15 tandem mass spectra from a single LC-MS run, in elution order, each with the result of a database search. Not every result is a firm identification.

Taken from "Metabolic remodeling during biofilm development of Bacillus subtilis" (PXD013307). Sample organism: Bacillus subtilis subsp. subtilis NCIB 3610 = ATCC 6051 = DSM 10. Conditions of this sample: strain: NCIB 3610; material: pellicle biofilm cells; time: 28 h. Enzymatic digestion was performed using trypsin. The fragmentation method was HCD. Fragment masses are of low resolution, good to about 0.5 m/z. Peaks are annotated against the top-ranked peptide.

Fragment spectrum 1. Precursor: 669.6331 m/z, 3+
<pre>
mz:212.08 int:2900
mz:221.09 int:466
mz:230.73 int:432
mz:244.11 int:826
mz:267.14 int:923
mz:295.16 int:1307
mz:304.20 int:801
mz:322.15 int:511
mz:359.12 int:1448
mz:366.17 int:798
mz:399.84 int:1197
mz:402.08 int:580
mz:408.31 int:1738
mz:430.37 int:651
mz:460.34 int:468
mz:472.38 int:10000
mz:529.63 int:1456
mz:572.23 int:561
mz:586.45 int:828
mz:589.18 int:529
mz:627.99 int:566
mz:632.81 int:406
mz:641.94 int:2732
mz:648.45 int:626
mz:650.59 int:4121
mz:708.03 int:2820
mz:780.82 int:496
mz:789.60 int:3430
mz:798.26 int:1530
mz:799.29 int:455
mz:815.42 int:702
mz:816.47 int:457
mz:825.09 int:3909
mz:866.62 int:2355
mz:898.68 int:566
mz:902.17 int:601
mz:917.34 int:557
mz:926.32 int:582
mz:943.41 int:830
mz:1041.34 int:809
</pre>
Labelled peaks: 304.20 (y2 +ER); 460.34 (y3 +R); 230.73 (y3++); 589.18 (y4 +E); 295.16 (y4++); 815.42 (y6 +PE); 408.31 (y6++); 943.41 (y8 +GA); 529.63 (y9++ +D); 586.45 (y10++ +I); 650.59 (y11++ +Q); 708.03 (y12++ +D); 789.60 (y13++ +Y); 825.09 (y14++ +A); 898.68 (y15++ +M(+15.99)); 212.08 (b3 +GT(-18.01)A); 359.12 (b4 +M(+15.99)); 917.34 (b17++); 572.23 (y4-NH3); 798.26 (y6-NH3); 926.32 (y8-NH3); 472.38 (y12+++ or y8++); 799.29 (y6-NH3 M+1); 816.47 (y6 M+1)
Peptide call: GT(-18.01)AM(+15.99)AYDQIDGAPEERER
Conf.: 85%
Calculated mass: 2005.8800 Da
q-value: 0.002

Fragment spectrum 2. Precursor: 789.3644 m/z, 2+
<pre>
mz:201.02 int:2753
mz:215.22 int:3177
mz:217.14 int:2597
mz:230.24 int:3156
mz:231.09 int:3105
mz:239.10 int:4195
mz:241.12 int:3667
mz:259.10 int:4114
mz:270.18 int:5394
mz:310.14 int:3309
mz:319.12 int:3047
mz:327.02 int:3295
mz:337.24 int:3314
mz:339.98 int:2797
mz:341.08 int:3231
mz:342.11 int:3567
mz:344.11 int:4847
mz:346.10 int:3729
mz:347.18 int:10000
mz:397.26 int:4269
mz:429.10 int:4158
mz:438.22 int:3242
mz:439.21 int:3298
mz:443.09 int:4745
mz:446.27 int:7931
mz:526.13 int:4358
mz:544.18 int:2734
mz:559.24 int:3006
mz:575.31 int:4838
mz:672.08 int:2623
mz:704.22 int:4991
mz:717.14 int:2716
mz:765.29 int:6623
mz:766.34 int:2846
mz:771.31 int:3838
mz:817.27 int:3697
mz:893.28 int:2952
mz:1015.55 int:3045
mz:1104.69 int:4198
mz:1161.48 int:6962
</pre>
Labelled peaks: 347.18 (y3 +AEK); 446.27 (y4 +V); 575.31 (y5 +E); 704.22 (y6 +E); 817.27 (y7 +I); 1104.69 (y10 +GTE); 1161.48 (y11 +G); 270.18 (b3-H2O); 544.18 (y10-H2O++ or y10-NH3++)
Peptide call: ASEEGGTEIEEVAEK
Conf.: 99%
Calculated mass: 1576.7104 Da
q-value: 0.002

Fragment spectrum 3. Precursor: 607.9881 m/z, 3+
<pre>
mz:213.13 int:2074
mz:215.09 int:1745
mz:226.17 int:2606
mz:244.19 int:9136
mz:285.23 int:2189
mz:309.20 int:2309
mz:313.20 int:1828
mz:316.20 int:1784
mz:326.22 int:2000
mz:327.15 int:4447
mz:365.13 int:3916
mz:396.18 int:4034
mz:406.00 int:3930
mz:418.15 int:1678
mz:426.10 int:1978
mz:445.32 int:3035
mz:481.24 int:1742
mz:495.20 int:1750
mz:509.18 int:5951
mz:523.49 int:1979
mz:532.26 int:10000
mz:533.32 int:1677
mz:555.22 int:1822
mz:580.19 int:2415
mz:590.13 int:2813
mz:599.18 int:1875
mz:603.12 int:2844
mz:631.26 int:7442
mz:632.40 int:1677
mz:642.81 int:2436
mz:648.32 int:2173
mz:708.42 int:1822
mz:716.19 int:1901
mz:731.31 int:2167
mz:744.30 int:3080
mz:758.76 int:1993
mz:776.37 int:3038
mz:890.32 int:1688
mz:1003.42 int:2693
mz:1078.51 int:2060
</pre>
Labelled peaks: 406.00 (y4); 648.32 (y6 +EI); 776.37 (y8 +GA); 890.32 (y9 +N); 1078.51 (y11 +TS); 418.15 (b3 +RFN); 532.26 (b4 +N); 631.26 (b5 +V); 316.20 (b5++); 744.30 (b6 +L); 533.32 (b4 M+1); 632.40 (b5 M+1)
Peptide call: RFNNVLTSNGAEITGTK
Conf.: 99%
Calculated mass: 1820.9381 Da
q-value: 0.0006

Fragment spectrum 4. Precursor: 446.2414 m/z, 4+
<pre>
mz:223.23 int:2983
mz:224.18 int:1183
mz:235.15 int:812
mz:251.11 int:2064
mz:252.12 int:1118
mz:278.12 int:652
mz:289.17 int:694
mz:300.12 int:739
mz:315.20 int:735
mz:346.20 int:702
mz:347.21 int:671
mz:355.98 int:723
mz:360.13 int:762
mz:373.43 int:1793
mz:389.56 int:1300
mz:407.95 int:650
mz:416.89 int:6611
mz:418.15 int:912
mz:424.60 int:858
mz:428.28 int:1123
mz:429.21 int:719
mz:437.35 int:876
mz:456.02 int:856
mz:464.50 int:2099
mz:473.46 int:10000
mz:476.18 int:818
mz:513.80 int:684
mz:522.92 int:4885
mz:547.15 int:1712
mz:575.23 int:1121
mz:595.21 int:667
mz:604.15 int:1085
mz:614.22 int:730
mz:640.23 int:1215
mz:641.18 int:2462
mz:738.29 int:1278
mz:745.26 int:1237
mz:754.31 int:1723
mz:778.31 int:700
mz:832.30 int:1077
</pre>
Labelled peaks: 289.17 (y3 +GGR); 418.15 (y4 +E); 547.15 (y5 +E); 745.26 (y6 +K(+70.04)); 832.30 (y7 +S); 416.89 (y7++); 278.12 (y7+++); 473.46 (y8++ +L); 522.92 (y9++ +V); 604.15 (y10++ +Y); 754.31 (y13++ +AEV); 476.18 (b4); 575.23 (b5 +V); 738.29 (b6 +Y); 513.80 (y9-H2O++); 595.21 (y10-H2O++)
Peptide call: FKAEVYVLSK(+70.04)EEGGR
Conf.: 85%
Calculated mass: 1780.9359 Da
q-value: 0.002

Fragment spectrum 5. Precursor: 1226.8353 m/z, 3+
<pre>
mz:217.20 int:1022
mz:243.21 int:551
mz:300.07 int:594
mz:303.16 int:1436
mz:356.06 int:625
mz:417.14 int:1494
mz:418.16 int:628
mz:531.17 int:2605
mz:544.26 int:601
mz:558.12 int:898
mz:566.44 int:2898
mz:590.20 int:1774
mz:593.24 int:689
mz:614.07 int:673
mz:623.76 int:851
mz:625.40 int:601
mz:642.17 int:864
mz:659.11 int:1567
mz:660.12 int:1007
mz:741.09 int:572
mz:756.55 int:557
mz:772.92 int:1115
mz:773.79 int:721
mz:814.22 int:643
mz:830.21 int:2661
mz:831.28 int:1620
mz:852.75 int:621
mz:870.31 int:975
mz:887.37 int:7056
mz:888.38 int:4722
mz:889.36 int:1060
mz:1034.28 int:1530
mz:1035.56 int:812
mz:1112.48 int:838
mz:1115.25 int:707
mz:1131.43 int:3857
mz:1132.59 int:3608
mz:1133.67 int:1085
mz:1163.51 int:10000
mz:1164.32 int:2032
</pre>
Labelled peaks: 303.16 (y2 +QR); 417.14 (y3 +N); 531.17 (y4 +N); 659.11 (y5 +Q); 830.21 (y7 +GN); 887.37 (y8 +G); 1034.28 (y9 +F); 1131.43 (y10 +P); 566.44 (y10++); 1163.51 (y22++); 642.17 (y5-NH3); 870.31 (y8-NH3); 356.06 (b5-H2O); 558.12 (b8-NH3); 614.07 (b9-H2O); 831.28 (y7 M+1); 888.38 (y8 M+1)
Peptide call: N(+0.98)GGGSGSGGYNEGNSGGGQYFGGGQNDNPFGGNQNNQR
Conf.: 50%
Other possibilities: NGGGSGSGGYNEGNSGGGQYFGGGQNDN(+0.98)PFGGNQNNQR - 5%
Same sequence; the site is what is uncertain.

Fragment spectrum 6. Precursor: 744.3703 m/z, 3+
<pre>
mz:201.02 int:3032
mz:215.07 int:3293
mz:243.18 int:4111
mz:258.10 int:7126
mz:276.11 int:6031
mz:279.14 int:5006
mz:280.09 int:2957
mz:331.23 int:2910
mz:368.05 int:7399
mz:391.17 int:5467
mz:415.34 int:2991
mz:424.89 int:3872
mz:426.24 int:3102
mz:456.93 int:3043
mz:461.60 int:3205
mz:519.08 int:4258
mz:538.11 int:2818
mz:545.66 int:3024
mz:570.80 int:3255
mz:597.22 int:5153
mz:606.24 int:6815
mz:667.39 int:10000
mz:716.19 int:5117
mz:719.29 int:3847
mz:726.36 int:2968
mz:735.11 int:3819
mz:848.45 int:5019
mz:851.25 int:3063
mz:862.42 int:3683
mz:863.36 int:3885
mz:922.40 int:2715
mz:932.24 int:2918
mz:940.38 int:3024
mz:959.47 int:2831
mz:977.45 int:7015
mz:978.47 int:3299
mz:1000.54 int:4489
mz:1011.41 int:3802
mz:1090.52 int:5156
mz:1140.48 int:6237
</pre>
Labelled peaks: 276.11 (y2 +EK); 391.17 (y3 +D); 519.08 (y4 +K); 606.24 (y5 +S); 719.29 (y6 +L); 848.45 (y7 +E); 977.45 (y8 +E); 1090.52 (y9 +L); 932.24 (y17++); 1000.54 (y18++ +H); 368.05 (b3 +VMH); 538.11 (b5 +GL); 940.38 (b9); 1011.41 (b10 +A); 1140.48 (b11 +E); 570.80 (b11++); 959.47 (y8-H2O); 922.40 (b9-H2O); 667.39 (b6 or y18+++); 978.47 (y8 M+1)
Peptide call: VMHGLETTAAELEELSKDEK picked at isotope +1
Conf.: 99%
Calculated mass: 2229.0835 Da
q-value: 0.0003

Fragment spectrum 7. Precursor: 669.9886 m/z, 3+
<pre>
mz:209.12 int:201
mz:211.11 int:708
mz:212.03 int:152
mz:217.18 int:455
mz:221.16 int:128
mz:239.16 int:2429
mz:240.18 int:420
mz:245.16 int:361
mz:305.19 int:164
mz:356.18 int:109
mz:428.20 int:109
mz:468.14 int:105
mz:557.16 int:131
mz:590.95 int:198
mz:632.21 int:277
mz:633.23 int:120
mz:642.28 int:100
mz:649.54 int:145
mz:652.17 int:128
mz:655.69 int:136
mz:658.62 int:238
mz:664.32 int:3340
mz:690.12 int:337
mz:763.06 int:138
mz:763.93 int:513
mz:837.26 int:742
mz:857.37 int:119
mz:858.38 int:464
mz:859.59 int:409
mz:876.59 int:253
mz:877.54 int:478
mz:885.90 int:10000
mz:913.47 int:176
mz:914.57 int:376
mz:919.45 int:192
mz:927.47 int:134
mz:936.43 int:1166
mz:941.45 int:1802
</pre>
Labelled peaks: 632.21 (y4); 858.38 (y6 +PQ(+0.98)); 690.12 (y10++); 837.26 (y12++ +FF); 885.90 (y13++ +P); 936.43 (y14++ +T); 239.16 (b2 +HT); 876.59 (y13-H2O++); 211.11 (a2); 664.32 (precursor-H2O+++); 633.23 (y4 M+1)
Peptide call: HTPFFSNYRPQ(+0.98)FYFR
Conf.: 55%
Other possibilities: HTPFFSN(+0.98)YRPQFYFR - 35%
Same sequence; the site is what is uncertain.

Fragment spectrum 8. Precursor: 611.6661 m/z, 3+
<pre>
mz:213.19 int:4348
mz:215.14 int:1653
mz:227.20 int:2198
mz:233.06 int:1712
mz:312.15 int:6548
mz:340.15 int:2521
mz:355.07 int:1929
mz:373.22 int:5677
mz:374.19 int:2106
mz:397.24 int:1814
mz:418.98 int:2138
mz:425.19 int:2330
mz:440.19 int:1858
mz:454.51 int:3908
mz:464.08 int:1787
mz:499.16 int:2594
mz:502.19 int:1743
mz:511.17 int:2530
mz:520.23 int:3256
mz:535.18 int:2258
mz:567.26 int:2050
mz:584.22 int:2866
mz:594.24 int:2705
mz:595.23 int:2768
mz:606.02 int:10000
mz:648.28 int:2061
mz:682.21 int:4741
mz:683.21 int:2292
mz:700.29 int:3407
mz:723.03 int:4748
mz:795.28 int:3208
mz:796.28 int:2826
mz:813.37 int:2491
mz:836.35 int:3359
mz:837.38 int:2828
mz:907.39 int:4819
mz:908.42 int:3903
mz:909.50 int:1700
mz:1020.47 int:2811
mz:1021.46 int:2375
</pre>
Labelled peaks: 373.22 (y3 +PEK); 520.23 (y4 +F); 648.28 (y5 +K); 836.35 (y7 +ST); 418.98 (y7++); 907.39 (y8 +A); 454.51 (y8++); 1020.47 (y9 +L); 511.17 (y9++); 567.26 (y10++ +I); 723.03 (y13++ +PDV); 700.29 (b6); 813.37 (b7 +I); 464.08 (b8++ +L); 499.16 (b9++ +A); 355.07 (y3-H2O); 682.21 (b6-H2O); 795.28 (b7-H2O); 233.06 (a2); 584.22 (b5-NH3 or b11-H2O++); 606.02 (precursor-H2O+++); 683.21 (b6-H2O M+1)
Peptide call: EMKPDVILASTKFPEK
Conf.: 99%
Calculated mass: 1831.9754 Da
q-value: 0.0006

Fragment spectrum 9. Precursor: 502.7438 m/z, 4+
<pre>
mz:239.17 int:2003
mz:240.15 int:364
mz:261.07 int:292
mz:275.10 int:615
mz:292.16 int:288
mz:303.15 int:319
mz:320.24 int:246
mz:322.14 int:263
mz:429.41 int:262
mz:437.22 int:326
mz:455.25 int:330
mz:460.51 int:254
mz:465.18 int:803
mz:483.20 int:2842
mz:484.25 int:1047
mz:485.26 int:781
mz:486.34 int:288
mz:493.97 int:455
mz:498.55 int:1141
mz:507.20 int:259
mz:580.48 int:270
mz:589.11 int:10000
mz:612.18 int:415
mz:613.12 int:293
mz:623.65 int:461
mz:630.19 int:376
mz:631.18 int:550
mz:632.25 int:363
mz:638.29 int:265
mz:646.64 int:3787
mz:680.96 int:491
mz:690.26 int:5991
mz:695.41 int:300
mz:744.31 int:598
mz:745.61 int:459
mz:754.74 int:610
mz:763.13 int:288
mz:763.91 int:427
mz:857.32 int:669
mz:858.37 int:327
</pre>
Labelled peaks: 322.14 (y2 +FR); 857.32 (y6); 507.20 (y7++ +R); 589.11 (y8++ +Y); 646.64 (y9++ +N(+0.98)); 690.26 (y10++ +S); 239.17 (b2 +HT); 483.20 (b4 +PF); 630.19 (b5 +F); 465.18 (b4-H2O); 484.25 (b4 M+1); 858.37 (y6 M+1)
Peptide call: HTPFFSN(+0.98)YRPQFYFR
Conf.: 90%
Other possibilities: HTPFFSNYRPQ(+0.98)FYFR - 5%
Same sequence; the site is what is uncertain.
Calculated mass: 2006.9428 Da
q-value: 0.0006

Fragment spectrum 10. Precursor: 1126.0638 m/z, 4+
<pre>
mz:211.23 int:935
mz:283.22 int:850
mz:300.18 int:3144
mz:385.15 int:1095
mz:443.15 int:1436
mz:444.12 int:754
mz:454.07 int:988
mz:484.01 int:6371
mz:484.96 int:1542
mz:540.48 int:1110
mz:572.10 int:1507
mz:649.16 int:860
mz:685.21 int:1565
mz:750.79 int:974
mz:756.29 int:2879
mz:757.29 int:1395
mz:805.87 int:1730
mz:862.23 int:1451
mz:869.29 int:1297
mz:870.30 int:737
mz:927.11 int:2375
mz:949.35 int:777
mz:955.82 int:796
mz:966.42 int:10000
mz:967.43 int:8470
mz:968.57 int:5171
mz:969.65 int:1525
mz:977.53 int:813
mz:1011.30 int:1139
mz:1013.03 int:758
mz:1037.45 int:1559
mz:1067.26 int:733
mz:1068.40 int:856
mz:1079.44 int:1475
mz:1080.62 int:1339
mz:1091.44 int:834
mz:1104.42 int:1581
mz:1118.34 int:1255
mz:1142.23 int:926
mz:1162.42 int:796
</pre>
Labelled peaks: 443.15 (y3 +HMR); 572.10 (y4 +E); 685.21 (y5 +I); 756.29 (y6 +A); 869.29 (y7 +L); 966.42 (y8 +P); 484.01 (y8++); 1079.44 (y9 +I); 540.48 (y9++); 300.18 (b3 +LAD); 1067.26 (b9); 649.16 (b11++ +TE); 805.87 (b14++ +LAQ(+0.98)); 862.23 (b15++ +L); 977.53 (b17++ +ET); 1091.44 (b19++ +LD); 949.35 (y8-NH3); 385.15 (a4); 927.11 (b16++ or y25+++); 757.29 (y6 M+1); 870.30 (y7 M+1)
Peptide call: LADLMEEHKTELAQ(+0.98)LETLDNGKPINETTNGDIPLAIEHMR
Conf.: 40%
Other possibilities: LADLMEEHKTELAQLETLDN(+0.98)GKPINETTNGDIPLAIEHMR - 15%; LADLMEEHKTELAQLETLDNGKPINETTN(+0.98)GDIPLAIEHMR - 15%
Same sequence; the site is what is uncertain.

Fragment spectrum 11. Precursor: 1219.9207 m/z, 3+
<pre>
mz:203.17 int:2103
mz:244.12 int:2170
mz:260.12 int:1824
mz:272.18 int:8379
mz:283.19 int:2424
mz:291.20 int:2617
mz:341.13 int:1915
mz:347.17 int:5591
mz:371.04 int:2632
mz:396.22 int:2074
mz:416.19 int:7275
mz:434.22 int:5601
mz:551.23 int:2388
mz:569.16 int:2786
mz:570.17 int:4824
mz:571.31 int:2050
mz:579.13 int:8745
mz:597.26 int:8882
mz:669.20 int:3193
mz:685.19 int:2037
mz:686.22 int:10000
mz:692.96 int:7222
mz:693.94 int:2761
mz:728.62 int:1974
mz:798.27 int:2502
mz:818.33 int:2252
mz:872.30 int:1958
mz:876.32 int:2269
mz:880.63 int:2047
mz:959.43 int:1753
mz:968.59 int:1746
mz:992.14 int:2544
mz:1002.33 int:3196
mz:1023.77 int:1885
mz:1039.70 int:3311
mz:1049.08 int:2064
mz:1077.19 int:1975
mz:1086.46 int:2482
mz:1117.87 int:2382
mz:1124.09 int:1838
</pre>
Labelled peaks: 570.17 (y5); 685.19 (y6 +D); 798.27 (y7 +L); 692.96 (y13++); 272.18 (b3 +DGV); 371.04 (b4 +V); 686.22 (b13++); 880.63 (b17++); 1049.08 (b20-H2O++); 244.12 (a3); 571.31 (y5 M+1)
Peptide call: DGVVSSYLHDGLQEGDSIEISAPAGDFVLDHASQK picked at isotope +1
Conf.: 90%
Calculated mass: 3655.7278 Da
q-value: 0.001

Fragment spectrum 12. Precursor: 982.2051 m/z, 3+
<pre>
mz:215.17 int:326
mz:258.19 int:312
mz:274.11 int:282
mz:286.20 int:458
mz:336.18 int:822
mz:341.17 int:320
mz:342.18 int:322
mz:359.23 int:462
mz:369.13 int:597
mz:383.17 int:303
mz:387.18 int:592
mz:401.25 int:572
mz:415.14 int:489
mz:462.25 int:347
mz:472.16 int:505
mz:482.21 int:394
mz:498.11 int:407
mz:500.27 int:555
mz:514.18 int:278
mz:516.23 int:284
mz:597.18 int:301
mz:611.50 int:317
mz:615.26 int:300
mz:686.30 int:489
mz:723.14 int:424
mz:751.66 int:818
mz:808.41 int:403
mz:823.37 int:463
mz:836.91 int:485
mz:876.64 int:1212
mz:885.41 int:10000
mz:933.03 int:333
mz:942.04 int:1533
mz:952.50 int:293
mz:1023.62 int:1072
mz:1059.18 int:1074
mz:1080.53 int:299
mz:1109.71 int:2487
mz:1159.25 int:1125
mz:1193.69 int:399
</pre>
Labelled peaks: 401.25 (y3 +LIR); 500.27 (y4 +V); 686.30 (y6 +SV); 823.37 (y7 +H); 952.50 (y8 +E); 1080.53 (y9 +Q); 1193.69 (y10 +L); 751.66 (y13++ +GHN(+0.98)); 808.41 (y14++ +I); 836.91 (y15++ +G); 885.41 (y16++ +P); 942.04 (y17++ +I); 1023.62 (y18++ +Y); 1059.18 (y19++ +A); 1109.71 (y20++ +T); 1159.25 (y21++ +V); 215.17 (b2 +LT); 383.17 (y3-H2O); 369.13 (b4-NH3); 876.64 (b17++ or y16-H2O++)
Peptide call: LTNGIEVTAYIPGIGHN(+0.98)LQEHSVVLIR
Conf.: 75%

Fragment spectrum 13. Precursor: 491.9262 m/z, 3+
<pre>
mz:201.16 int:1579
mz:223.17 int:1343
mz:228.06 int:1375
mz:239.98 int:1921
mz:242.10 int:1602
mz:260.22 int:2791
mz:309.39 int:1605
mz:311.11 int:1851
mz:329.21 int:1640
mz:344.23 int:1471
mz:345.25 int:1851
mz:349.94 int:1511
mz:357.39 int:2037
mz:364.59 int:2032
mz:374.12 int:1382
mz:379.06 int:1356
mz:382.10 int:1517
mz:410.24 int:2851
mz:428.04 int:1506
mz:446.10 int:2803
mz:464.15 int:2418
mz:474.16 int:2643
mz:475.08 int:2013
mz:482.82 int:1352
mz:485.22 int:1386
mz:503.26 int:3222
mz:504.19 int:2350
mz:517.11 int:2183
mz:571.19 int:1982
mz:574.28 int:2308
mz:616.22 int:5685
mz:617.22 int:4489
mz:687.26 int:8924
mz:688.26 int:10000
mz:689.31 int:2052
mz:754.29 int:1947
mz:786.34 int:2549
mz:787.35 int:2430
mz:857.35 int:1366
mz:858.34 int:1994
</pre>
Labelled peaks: 260.22 (y2 +LK); 504.19 (y4 +EN(+0.98)); 688.26 (y6 +AI); 858.34 (y8 +AV); 446.10 (b4); 517.11 (b5 +A); 616.22 (b6 +V); 687.26 (b7 +A); 344.23 (b7++); 786.34 (b8 +V); 857.35 (b9 +A); 242.10 (y2-H2O); 428.04 (b4-H2O); 689.31 (y6 M+1)
Peptide call: GMEQAVAVAIEN(+0.98)LK
Conf.: 35%
Other possibilities: GMEQ(+0.98)AVAVAIENLK - 25%
Same sequence; the site is what is uncertain.

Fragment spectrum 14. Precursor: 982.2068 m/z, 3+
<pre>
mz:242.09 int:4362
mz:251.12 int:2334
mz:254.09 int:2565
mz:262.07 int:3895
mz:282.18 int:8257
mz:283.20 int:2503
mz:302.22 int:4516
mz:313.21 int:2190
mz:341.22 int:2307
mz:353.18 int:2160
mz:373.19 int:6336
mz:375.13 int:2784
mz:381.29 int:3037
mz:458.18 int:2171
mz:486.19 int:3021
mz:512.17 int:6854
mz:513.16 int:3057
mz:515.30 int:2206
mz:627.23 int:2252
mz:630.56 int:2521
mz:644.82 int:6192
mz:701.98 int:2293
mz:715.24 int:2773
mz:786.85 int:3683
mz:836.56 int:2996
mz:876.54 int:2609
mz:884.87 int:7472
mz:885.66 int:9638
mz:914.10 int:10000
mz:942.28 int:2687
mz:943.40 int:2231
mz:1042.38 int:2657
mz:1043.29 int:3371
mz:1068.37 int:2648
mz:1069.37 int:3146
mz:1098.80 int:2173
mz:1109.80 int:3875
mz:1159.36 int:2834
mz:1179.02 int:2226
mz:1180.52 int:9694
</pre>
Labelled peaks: none
Peptide call: unassigned

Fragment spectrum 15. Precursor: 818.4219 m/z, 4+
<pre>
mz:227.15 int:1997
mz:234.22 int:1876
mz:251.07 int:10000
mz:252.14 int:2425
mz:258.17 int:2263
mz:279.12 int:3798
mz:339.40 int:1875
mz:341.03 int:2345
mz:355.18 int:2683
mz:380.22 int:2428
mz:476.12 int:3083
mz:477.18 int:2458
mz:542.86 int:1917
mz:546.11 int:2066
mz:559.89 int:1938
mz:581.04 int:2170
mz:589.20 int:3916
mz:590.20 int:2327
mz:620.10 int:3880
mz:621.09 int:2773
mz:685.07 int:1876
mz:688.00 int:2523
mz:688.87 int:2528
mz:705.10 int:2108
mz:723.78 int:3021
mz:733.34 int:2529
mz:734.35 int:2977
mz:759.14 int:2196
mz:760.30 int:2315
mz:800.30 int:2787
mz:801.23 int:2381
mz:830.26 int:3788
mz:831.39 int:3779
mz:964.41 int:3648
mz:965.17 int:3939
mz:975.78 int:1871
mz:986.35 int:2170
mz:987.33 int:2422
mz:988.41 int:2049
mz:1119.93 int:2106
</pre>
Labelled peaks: 234.22 (y2 +SK); 620.10 (y6); 733.34 (y7 +L); 685.07 (y18+++); 964.41 (y26+++); 279.12 (b2 +DY); 380.22 (b3 +T); 734.35 (b6 +PQE); 251.07 (a2)
Peptide call: DYTPQEVSAIILQHLKSYAESYLGETVSK picked at isotope +1
Conf.: 50%
Other possibilities: DYTPQEVSAIILEHLKSYAESYLGETVSK - 35%
Another sequence also explains some of the peaks.